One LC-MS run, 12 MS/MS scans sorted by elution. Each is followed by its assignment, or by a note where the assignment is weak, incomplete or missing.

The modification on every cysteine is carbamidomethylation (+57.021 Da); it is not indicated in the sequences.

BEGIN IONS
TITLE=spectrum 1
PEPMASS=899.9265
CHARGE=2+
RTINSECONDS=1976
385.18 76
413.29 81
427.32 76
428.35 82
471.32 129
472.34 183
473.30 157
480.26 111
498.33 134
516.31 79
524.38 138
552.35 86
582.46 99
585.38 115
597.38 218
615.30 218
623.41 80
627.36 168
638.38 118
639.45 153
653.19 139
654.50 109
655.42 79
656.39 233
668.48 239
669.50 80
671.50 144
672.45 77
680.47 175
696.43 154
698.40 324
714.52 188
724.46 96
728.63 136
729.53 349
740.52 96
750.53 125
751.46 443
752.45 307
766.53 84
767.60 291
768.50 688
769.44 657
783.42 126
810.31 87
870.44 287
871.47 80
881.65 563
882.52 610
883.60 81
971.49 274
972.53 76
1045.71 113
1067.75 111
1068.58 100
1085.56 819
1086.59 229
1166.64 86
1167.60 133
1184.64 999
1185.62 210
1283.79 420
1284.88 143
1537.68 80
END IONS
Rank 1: EGDTLVVNTSDGSYVSR (prob. 99%)
Modified residues: none | Precursor neutral mass: 1797.838 Da
Ions assigned:
b4-H2O+	385.18
b5-H2O+	498.33
b5+	516.31
y4+	524.38
b6-H2O+	597.38
b6+	615.30
y6+	668.48
y6+ 13C	669.50
b7-H2O+	696.43
b7+	714.52
y7+	783.42
y8+	870.44
y8+ 13C	871.47
y9+	971.49
y9+ 13C	972.53
y10+	1085.56
y10+ 13C	1086.59
y11-H2O+	1166.64
y11-NH3+	1167.60
y11+	1184.64
y11+ 13C	1185.62
y12+	1283.79
y12+ 13C	1284.88
b15+	1537.68

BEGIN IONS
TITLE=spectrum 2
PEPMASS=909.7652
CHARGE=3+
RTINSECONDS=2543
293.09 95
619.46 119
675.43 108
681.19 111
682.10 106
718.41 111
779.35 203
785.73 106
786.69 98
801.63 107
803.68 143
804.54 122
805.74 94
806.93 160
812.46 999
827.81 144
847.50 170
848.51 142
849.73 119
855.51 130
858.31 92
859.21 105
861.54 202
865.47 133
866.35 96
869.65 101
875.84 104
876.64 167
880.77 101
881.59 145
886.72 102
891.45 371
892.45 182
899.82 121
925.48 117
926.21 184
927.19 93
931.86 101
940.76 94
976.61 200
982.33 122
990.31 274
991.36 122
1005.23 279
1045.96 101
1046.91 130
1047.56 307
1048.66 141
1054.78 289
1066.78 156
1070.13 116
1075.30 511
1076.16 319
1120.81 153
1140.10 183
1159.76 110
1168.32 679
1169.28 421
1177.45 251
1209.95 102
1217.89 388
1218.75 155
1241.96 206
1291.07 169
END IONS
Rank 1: YEVGEGIEKRQEN(+0.98)FAEEVMNQVK (prob. 80%) / YEVGEGIEKRQ(+0.98)ENFAEEVMNQVK (prob. 10%)
Precursor neutral mass: 2726.274 Da
Ions assigned (top candidate):
b2+	293.09
y5+	619.46
y6+	718.41
y21+++	812.46
y7+	847.50
b15++	876.64
y15++	926.21
y8+	976.61
y9+	1047.56
y9+ 13C	1048.66
y18++	1075.30
b19++	1120.81
y19++	1140.10
y20++	1168.32
b20++ or y10-NH3+	1177.45
y21++	1217.89
b21++	1241.96
b22++	1291.07

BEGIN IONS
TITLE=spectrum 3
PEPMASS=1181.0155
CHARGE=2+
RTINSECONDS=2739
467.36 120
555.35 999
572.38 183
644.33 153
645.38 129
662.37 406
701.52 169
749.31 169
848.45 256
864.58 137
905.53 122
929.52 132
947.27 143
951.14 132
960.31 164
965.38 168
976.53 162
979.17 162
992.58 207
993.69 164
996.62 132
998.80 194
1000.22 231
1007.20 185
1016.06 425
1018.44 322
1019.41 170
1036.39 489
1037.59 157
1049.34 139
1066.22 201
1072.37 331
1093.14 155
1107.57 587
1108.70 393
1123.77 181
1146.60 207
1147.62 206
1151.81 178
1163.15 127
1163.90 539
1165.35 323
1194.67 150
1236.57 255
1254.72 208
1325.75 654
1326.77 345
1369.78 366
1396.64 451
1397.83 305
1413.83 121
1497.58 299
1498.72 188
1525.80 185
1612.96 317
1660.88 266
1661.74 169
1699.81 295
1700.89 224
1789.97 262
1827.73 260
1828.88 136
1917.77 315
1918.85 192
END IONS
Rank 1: SMWEGASSEAFADQYEQLKPS (prob. 99%)
Modified residues: none | Precursor neutral mass: 2360.016 Da
Ions assigned:
y5-NH3+	555.35
y5+	572.38
b6-H2O+	644.33
b6+	662.37
y6+	701.52
b7+	749.31
y7+	864.58
b9-H2O+	947.27
b9+	965.38
y18++	979.17
y8+	992.58
y8+ 13C	993.69
b10-H2O+	1018.44
b10-H2O+ 13C	1019.41
b10+	1036.39
b10+ 13C	1037.59
y19++	1072.37
y9+	1107.57
y9+ 13C	1108.70
b12-H2O+	1236.57
b12+	1254.72
y11+	1325.75
y11+ 13C	1326.77
b13+	1369.78
y12+	1396.64
y12+ 13C	1397.83
b14+	1497.58
b14+ 13C	1498.72
y13+	1525.80
y14+	1612.96
b15+	1660.88
b15+ 13C	1661.74
y15+	1699.81
y15+ 13C	1700.89
b16+	1789.97
y17+	1827.73
y17+ 13C	1828.88
b17+	1917.77
b17+ 13C	1918.85

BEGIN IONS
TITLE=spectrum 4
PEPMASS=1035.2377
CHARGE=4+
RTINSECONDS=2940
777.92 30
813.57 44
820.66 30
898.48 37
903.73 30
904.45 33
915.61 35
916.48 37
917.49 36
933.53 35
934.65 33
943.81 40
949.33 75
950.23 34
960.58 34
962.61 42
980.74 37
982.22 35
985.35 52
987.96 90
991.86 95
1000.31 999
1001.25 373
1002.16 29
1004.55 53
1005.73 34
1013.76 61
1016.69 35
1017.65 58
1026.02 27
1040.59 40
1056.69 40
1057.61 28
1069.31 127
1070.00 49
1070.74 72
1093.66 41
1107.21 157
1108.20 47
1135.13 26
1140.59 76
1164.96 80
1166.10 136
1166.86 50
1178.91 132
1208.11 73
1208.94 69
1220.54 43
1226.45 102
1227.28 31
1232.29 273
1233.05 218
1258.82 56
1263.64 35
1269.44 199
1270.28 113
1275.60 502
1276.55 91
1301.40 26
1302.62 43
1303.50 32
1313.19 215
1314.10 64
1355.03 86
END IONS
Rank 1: SNIECDTLIMDNKSTSDTIPYNEILNDNISLEHEAK selected as M+1 (prob. 65%) / SNIECDTLIMDNKSTSDTIPYN(+0.98)EILNDNISLEHEAK (prob. 5%) / SNIECDTLIMDNKSTSDTIPYNEILN(+0.98)DNISLEHEAK (prob. 5%)
Precursor neutral mass: 4136.922 Da (M+1 peak)
Ions assigned (top candidate):
b8+	933.53
y17++	1000.31
y9+	1040.59
y19++	1107.21
y31+++	1178.91
y32+++	1232.29
y11+	1269.44
y11+ 13C	1270.28

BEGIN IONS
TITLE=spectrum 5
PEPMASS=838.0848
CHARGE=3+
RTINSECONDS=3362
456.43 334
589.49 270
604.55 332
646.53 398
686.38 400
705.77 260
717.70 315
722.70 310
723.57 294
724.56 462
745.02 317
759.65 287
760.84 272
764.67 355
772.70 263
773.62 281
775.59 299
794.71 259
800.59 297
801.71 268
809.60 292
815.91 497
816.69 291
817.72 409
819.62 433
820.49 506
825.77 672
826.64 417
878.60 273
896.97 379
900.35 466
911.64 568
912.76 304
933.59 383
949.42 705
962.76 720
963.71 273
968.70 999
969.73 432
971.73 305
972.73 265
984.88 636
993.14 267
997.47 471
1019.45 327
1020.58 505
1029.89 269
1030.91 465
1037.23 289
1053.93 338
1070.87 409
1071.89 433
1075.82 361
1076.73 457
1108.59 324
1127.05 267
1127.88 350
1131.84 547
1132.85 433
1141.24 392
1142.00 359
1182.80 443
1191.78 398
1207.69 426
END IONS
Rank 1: MKYDNLLDATSQ(+0.98)YGPQDLLLGR (prob. 50%) / MKYDNLLDATSQYGPQDLLLGR selected as M+1 (prob. 15%) / MKYDN(+0.98)LLDATSQYGPQDLLLGR (prob. 10%) / MKYDNLLDATSQYGPQ(+0.98)DLLLGR (prob. 5%)
Precursor neutral mass: 2511.233 Da
Ions assigned (top candidate):
y6+	686.38
y21+++	794.71
b7+	878.60
y8+	911.64
y8+ 13C	912.76
y9+	968.70
y9+ 13C	969.73
b17++	971.73
y20++	1127.05
y10+	1131.84
y10+ 13C	1132.85
b20++	1141.24

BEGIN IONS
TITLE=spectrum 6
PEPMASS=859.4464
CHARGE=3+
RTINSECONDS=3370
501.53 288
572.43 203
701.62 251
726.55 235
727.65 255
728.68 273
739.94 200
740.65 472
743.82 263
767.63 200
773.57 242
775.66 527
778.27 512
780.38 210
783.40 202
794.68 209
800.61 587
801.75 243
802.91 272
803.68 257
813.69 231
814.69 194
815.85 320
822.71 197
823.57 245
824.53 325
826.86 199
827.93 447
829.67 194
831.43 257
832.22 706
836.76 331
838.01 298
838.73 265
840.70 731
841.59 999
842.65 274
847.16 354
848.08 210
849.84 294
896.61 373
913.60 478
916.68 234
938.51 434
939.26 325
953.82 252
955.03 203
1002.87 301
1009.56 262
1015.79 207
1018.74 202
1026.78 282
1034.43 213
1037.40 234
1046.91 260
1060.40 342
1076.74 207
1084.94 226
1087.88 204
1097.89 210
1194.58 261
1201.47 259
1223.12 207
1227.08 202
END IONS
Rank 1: LPERSELAPEIN(+0.98)EALIVEFYSR (prob. 85%)
Modified residues: deamidation on N12 | Precursor neutral mass: 2575.317 Da
Ions assigned:
y4+	572.43
y5+	701.62
b13++	740.65
y6+	800.61
y6+ 13C	801.75
b8+	896.61
y7+	913.60
b17++	938.51
y8+	1026.78
b19++	1076.74
y9+	1097.89

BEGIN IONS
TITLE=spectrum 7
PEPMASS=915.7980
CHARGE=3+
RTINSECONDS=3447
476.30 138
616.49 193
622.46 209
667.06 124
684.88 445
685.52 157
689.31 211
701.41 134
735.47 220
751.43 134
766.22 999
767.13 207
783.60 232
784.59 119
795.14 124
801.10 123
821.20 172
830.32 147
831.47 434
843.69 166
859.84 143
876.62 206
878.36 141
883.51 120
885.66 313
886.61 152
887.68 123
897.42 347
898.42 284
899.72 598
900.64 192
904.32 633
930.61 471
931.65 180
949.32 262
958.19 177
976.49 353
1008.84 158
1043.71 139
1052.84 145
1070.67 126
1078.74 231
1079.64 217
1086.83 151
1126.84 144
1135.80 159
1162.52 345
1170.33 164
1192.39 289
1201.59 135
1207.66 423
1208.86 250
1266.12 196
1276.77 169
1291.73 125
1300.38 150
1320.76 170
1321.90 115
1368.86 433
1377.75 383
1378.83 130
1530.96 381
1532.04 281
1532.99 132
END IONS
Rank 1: ITEFDRDVWNTPNNIVNQLSELK (prob. 99%)
Modified residues: none | Precursor neutral mass: 2744.372 Da
Ions assigned:
y4+	476.30
y12++	684.88
b11++	689.31
y13++	735.47
y14-H2O++	783.60
b13++	795.14
y7+	831.47
y15-H2O++	876.62
y22+++	878.36
y15++	885.66
b15-H2O++	899.72
y8+	930.61
y8+ 13C	931.65
b16++	958.19
b8+	976.49
y9+	1043.71
b19-H2O++	1126.84
b19++	1135.80
b9+	1162.52
b20-H2O++	1170.33
y20++	1201.59
y21++	1266.12
b10+	1276.77
b22++	1300.38
y12+	1368.86
b11+	1377.75
b11+ 13C	1378.83

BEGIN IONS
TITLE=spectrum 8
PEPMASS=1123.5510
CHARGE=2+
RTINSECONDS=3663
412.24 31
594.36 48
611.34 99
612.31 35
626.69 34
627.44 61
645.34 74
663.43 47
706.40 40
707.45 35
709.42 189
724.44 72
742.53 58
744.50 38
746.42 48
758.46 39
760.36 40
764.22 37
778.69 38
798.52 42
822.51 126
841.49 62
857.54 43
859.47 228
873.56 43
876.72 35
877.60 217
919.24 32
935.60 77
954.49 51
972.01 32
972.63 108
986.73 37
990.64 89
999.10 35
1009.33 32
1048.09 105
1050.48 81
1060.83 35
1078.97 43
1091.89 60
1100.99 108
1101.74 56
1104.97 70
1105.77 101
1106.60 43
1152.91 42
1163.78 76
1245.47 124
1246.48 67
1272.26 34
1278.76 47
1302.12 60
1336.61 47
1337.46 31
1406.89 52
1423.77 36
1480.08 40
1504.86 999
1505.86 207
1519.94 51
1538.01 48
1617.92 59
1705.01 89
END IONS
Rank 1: QDQGLSIPEDLDIIGFDNTR (prob. 90%)
Modified residues: none | Precursor neutral mass: 2245.087 Da
Ions assigned:
b4-NH3+	412.24
b6-H2O+	611.34
y6+	709.42
b7-H2O+	724.44
b7+	742.53
y7+ or b8-NH3+	822.51
y8+	935.60
y9+	1050.48
y10+	1163.78
y11+	1278.76
b13-H2O+	1406.89
y13+	1504.86
y13+ 13C	1505.86
b14-H2O+	1519.94
b14+	1538.01
y14+	1617.92
y15+	1705.01

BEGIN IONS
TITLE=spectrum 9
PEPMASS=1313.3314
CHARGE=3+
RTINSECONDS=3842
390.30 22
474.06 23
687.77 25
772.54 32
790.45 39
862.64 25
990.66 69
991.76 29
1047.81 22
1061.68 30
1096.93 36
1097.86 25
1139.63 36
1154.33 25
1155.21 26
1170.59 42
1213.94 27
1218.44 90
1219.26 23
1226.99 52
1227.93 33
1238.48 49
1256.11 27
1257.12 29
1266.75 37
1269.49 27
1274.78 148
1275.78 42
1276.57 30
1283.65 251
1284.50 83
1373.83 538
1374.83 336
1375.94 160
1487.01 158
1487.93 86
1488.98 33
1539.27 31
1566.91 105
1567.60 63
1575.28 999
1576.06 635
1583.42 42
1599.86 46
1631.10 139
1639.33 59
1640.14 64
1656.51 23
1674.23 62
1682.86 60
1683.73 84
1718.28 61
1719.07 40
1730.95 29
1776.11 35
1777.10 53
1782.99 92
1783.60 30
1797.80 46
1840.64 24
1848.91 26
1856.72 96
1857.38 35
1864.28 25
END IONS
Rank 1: NIFEASQPNFLEQLDLSKYTLLPNTAGASTAEEAVR (prob. 90%)
Modified residues: none | Precursor neutral mass: 3936.972 Da
Ions assigned:
b7-H2O+	772.54
b7+	790.45
y8+	862.64
y10+	990.66
y10+ 13C	991.76
y11+	1061.68
y21++	1096.93
y22++	1154.33
b21++	1226.99
b22++	1283.65
y14+	1373.83
y14+ 13C	1374.83
y15+	1487.01
y15+ 13C	1487.93
y29++	1575.28
y16+	1599.86
y32++	1718.28
b33++	1797.80

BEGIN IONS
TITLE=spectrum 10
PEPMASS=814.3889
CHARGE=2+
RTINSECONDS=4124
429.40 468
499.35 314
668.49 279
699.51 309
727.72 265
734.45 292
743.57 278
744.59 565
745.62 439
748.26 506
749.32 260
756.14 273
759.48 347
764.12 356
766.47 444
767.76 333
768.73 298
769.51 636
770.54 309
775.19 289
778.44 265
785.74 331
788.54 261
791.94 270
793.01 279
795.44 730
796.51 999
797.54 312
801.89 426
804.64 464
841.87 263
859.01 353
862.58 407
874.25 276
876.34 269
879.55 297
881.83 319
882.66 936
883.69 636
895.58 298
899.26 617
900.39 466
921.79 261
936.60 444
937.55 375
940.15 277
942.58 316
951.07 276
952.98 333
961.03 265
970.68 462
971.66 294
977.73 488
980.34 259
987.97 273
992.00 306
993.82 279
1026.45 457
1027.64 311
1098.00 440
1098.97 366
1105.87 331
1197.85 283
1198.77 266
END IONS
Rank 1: QTIQMFIDGAFDEL (prob. 35%)
Precursor neutral mass: 1626.763 Da
Ions assigned:
y7+	766.47
b7+	862.58
y8+	879.55
b8+	977.73
y9+	1026.45
y9+ 13C	1027.64

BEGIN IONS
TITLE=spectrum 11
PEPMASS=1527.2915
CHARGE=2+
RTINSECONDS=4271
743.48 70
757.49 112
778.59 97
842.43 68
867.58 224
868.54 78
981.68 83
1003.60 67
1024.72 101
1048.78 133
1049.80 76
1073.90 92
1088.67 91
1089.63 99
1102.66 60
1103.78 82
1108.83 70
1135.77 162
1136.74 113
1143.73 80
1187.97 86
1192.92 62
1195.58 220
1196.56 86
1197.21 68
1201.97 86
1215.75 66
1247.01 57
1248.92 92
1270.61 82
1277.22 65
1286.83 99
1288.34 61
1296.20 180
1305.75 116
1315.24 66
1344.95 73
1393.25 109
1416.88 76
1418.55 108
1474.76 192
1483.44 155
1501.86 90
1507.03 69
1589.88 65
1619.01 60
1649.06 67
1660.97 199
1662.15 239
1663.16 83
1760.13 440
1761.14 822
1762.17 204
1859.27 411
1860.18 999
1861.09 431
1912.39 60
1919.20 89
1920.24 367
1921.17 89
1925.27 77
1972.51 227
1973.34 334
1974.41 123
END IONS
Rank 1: SVTQEIVKYSPDSIIVVLTNPVDAMTYA (prob. 90%)
Modified residues: none | Precursor neutral mass: 3052.568 Da
Ions assigned:
b7+	757.49
y8+	867.58
y9+	981.68
b9+	1048.78
b9+ 13C	1049.80
b10+	1135.77
b10+ 13C	1136.74
y11+	1195.58
y11+ 13C	1196.56
b11-NH3+	1215.75
b13-H2O+	1416.88
y14+	1507.03
b15+	1660.97
b15+ 13C	1662.15
b16+	1760.13
b17+	1859.27
y18+	1919.20
b18+	1972.51
b18+ 13C	1973.34

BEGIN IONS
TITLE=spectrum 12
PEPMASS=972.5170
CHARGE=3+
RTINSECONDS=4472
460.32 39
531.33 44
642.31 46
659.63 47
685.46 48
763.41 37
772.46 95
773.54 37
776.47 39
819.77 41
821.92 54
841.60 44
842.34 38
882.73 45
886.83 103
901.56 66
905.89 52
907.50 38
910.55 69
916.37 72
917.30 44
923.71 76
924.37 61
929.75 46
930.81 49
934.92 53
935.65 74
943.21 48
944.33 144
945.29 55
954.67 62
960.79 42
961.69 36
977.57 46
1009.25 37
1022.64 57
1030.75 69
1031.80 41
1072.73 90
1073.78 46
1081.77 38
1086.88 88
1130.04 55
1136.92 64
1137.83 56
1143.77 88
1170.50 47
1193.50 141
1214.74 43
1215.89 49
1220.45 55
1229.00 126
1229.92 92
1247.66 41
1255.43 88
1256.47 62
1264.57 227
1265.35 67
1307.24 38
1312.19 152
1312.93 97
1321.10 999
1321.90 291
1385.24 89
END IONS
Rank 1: EYGN(+0.98)GKITLSPEGAQLLLEEIQAALKE (prob. 95%)
Modified residues: deamidation on N4 | Precursor neutral mass: 2914.529 Da
Ions assigned:
y4+	460.32
y5+	531.33
y6+	659.63
b7+	763.41
y7+	772.46
y7+ 13C	773.54
b17++	886.83
y8+	901.56
b9+	977.57
y9+	1030.75
y9+ 13C	1031.80
b20++	1072.73
y10+	1143.77
b22++	1193.50
b23++	1229.00
b24-H2O++	1255.43
b24++	1264.57
b25++	1321.10

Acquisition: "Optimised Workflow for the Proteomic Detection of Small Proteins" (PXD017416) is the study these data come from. The material is from Bacillus subtilis subsp. subtilis str. 168. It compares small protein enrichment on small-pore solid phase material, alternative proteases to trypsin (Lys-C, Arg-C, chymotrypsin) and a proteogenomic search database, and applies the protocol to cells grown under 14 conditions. Peptides were generated by digestion with trypsin. Peptides were fragmented with CID. Fragment masses are of low resolution, good to about 0.5 m/z.